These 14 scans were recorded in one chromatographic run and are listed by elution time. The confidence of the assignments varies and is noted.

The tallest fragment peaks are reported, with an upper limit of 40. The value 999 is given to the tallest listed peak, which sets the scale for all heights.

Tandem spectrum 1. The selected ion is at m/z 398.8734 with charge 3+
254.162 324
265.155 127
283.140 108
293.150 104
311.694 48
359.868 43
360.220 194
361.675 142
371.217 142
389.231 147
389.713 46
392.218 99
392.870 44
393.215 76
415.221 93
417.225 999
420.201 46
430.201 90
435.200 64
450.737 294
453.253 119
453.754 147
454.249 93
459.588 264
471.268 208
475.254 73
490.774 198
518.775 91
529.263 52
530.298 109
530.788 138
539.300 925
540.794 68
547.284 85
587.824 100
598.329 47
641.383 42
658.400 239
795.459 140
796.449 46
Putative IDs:
#1 TGMGEPPPPRR (probable)
Mods: none | Theoretical neutral mass: 1193.5975 Da | Neutral mass: 1193.598 Da
Assignments: {"y5++": 311.694, "y6++": 360.220, "p-H2O+++": 392.870, "y8++": 453.253, "y9++": 518.775, "y10++": 547.284}

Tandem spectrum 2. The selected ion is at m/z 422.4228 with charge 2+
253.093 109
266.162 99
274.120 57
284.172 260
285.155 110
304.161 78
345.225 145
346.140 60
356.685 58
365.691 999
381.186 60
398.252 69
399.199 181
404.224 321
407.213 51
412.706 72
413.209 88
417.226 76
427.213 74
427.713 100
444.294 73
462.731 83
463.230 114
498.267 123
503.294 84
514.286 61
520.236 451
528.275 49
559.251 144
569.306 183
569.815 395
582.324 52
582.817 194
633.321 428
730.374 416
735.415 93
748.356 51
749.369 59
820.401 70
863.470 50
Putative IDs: none found
Neutral mass: 842.831 Da

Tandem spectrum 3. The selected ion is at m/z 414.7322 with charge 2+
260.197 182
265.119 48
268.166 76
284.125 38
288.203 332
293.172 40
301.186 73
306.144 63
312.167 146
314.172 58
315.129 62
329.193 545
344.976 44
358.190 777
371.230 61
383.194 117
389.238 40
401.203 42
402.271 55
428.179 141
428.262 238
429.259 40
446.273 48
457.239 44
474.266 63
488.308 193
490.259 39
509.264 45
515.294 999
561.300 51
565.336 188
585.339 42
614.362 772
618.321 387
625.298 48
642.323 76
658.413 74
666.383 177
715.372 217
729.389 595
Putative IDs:
#1 VDVSVPGR (probable)
Mods: none | Theoretical neutral mass: 827.4501 Da | Neutral mass: 827.450 Da
Assignments: {"y3-NH3+": 312.167, "b3+": 314.172, "y3+": 329.193, "b4-H2O+": 383.194, "b4+": 401.203, "y4+": 428.262, "y5+": 515.294, "y6+": 614.362, "y7+": 729.389}
Probably mixed in: KQAEQGIVELK, 3+, precursor 414.91. Ions: y2+ 260.197, y3+ 389.238, b4+ 457.239, y4+ 488.308, b6+ 642.323, y6+ 658.413

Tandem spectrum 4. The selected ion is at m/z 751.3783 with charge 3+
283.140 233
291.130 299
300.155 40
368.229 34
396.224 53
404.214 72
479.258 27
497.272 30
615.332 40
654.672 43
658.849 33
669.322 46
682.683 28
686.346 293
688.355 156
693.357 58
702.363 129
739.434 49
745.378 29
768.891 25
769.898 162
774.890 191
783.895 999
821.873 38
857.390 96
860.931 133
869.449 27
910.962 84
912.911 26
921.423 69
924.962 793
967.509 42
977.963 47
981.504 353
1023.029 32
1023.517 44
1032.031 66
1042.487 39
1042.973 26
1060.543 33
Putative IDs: no reliable match
Neutral mass: 2251.113 Da

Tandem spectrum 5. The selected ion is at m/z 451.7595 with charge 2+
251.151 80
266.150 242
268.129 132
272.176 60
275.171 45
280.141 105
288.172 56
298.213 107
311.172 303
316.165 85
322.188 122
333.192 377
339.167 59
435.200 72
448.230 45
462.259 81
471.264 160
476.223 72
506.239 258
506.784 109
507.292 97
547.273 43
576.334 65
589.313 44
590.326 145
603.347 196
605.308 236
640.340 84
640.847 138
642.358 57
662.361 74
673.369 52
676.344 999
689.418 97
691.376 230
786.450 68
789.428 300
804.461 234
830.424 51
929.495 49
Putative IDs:
#1 LLAVAMER (probable)
Mods: none | Theoretical neutral mass: 901.5055 Da | Neutral mass: 901.504 Da
Assignments: {"b3+": 298.213, "y3+": 435.200, "y4+": 506.239, "y5+": 605.308, "y6+": 676.344, "y7+": 789.428}

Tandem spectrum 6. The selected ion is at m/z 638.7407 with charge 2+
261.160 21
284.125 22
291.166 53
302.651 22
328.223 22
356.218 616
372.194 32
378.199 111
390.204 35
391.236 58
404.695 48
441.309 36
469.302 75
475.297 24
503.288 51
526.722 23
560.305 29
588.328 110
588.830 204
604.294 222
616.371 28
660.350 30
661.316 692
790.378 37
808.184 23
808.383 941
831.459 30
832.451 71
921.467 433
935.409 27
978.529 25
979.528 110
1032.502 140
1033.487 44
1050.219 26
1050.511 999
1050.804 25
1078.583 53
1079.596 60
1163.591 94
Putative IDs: unidentified
Neutral mass: 1275.467 Da
Several fragments fit a peptide of similar m/z: IIEIFGPESSGK, 2+, precursor 638.84. Ions: y3+ 291.166, b3+ 356.218, y4+ 378.199, b4+ 469.302, y6+ 604.294, b5+ 616.371, y7+ 661.316, y8+ 808.383, y9+ 921.467, y10+ 1050.511, y11+ 1163.591

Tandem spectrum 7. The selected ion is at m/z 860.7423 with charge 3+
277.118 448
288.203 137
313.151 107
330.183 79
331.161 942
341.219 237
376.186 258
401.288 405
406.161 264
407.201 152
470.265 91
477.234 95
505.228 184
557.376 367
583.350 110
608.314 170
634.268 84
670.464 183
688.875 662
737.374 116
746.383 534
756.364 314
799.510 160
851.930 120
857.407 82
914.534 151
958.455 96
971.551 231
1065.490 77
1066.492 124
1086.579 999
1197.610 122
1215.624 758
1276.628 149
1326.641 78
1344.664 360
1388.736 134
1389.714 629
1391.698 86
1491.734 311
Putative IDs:
#1 LSFVFADDNVLAGSGETTPNSPDAR (possible)
Neutral mass: 2579.205 Da
Assignments: {"b3-H2O+": 330.183, "y7+": 756.364, "y8+": 857.407, "y9+": 958.455}

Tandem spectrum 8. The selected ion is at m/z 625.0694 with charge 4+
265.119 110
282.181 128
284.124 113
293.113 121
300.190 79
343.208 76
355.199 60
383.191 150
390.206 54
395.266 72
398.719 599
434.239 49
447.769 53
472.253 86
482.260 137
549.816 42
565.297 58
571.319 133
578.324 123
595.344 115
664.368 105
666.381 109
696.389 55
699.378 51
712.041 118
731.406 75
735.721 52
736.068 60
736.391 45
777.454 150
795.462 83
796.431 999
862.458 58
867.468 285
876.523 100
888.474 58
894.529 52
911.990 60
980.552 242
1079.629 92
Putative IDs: unassigned
Neutral mass: 2496.248 Da
Several fragments fit a peptide of similar m/z: LVSIPADVVLAPQVEAPR, 3+, precursor 625.36. Ions: b3+ 300.190, y3+ 343.208, y4+ 472.253, y5+ 571.319, b7+ 696.389, y6+ 699.378, b8+ 795.462, y7+ 796.431, y8+ 867.468, b9+ 894.529, y9+ 980.552

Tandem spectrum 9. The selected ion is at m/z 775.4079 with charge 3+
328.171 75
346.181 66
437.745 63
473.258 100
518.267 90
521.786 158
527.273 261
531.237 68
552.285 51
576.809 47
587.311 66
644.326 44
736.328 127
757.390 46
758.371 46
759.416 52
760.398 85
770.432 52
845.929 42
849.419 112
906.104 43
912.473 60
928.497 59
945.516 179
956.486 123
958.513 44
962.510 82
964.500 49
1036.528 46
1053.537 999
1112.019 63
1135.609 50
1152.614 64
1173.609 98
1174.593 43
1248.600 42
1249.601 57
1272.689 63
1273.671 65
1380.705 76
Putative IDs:
#1 QHLLNGLPAPMVPGTFVFTER (probable)
Mods: none | Theoretical neutral mass: 2323.2147 Da | Neutral mass: 2323.202 Da
Assignments: {"internal-PMV": 328.171, "y9-H2O++": 518.267, "y9++": 527.273, "y4+": 552.285, "y10++": 576.809, "b7-NH3+": 759.416, "y8+": 956.486, "y18-H2O++": 964.500, "y9-NH3+": 1036.528, "y9+": 1053.537, "y10+": 1152.614, "y12+": 1380.705}

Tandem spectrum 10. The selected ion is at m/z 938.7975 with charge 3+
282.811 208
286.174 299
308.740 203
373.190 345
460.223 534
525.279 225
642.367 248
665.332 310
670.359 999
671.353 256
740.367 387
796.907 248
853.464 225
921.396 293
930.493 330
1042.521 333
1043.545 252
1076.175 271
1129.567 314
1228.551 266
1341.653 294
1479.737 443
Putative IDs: no peptide assigned
Neutral mass: 2813.371 Da

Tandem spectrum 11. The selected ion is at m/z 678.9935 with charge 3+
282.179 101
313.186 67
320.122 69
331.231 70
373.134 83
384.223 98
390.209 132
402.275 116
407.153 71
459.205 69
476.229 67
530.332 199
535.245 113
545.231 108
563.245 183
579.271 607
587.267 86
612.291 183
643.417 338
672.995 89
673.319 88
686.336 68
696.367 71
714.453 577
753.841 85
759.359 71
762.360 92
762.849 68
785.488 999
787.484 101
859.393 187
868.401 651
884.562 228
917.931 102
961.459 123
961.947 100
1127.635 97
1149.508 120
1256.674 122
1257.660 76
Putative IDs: no reliable match
Neutral mass: 2033.959 Da
Several fragments fit a peptide of similar m/z: GDFSGVTLEDQVAALQALAK, 3+, precursor 678.35. Ions: b3+ 320.122, y3+ 331.231, y5+ 530.332, b6+ 563.245, y6+ 643.417, y7+ 714.453, y8+ 785.488, y9+ 884.562, y11+ 1127.635, b11+ 1149.508

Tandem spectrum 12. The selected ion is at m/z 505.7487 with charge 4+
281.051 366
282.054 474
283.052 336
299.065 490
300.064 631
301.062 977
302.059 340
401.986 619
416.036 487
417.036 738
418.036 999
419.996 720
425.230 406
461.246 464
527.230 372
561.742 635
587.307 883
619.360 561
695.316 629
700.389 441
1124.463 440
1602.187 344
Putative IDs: no peptide assigned
Neutral mass: 2018.966 Da

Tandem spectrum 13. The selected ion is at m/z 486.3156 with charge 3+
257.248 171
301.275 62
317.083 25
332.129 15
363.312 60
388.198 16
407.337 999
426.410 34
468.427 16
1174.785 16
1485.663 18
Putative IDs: unidentified
Neutral mass: 1455.925 Da

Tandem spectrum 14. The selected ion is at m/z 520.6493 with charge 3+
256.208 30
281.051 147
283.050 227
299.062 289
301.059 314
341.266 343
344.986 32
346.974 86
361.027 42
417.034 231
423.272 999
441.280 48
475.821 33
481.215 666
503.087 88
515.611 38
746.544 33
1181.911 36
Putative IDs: no confident match
Neutral mass: 1558.926 Da

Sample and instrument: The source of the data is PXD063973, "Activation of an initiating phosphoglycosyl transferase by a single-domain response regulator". Species: Myxococcus xanthus DK 1622. Sample conditions: strain: DK1622 background; material: cells. Protease for the digest: trypsin. Mass spectrometer Orbitrap Exploris 480, fragmentation HCD.